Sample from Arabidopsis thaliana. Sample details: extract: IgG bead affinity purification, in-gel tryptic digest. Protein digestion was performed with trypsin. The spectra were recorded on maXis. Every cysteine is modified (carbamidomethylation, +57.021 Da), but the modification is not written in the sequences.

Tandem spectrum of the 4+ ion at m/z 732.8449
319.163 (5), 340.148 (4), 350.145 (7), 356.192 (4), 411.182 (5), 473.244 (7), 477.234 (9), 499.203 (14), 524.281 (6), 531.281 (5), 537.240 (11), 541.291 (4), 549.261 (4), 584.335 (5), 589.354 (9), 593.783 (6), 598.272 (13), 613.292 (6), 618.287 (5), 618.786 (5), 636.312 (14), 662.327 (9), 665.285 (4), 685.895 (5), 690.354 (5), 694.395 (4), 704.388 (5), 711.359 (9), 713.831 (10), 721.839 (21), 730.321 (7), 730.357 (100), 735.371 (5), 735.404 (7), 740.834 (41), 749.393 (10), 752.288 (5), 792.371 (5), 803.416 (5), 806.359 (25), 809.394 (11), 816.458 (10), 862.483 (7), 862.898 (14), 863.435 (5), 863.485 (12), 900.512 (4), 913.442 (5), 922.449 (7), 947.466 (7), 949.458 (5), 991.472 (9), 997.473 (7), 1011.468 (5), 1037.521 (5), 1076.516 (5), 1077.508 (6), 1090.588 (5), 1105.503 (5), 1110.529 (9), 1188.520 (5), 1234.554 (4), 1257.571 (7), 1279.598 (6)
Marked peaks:
473.244	LDML internal
589.354	y5
593.783	y10-H2O++
618.287	b16+++
704.388	y6
740.834	b13++
806.359	b14++
862.898	b15++
947.466	y8
1076.516	y9
1105.503	b10-H2O
1234.554	b11-H2O
Putative peptide: DQHEASALRDELDMLQEENDSILEK (very likely)
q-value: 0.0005 | Order taken from the database: D1-D13, E18-N19, S21-K25